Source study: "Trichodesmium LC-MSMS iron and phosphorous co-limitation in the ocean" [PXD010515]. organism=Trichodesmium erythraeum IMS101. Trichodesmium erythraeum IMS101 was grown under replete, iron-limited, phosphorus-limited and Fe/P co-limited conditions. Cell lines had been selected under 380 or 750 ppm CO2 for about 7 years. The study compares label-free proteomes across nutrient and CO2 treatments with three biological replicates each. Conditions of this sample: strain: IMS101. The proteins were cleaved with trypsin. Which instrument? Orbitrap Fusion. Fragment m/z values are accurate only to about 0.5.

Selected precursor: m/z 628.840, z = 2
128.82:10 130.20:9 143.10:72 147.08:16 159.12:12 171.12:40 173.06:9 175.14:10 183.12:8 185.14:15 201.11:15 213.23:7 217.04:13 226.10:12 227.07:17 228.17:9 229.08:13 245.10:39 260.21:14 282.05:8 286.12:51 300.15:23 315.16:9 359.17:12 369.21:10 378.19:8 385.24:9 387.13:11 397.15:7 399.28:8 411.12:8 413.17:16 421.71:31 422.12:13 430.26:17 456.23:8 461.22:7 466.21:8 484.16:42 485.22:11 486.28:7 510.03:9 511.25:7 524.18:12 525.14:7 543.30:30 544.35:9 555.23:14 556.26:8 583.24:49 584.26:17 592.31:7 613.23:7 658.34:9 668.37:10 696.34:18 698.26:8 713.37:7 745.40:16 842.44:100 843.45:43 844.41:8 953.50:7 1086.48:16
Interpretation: GLDEPSDLAVIK, 99%
Chemical formula: C55H93N13O20
Monoisotopic mass: 1255.6660 Da
Explained intensity: 52%
Bonds covered: 10 of 11
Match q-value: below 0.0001
Observed mass: 1255.665 Da
Order taken from the database: G1-L2
Matched peaks: 143.10 [a2] | 147.08 [y1] | 171.12 [b2] | 260.21 [y2] | 286.12 [b3] | 359.17 [y3] | 387.13 [a4] | 397.15 [b4-H2O] | 421.71 [y8++] | 430.26 [y4] | 484.16 [a5] | 543.30 [y5] | 544.35 [y5 13C] | 658.34 [y6] | 696.34 [b7-H2O] | 745.40 [y7] | 842.44 [y8] | 843.45 [y8 13C] | 953.50 [y9-H2O] | 1086.48 [y10]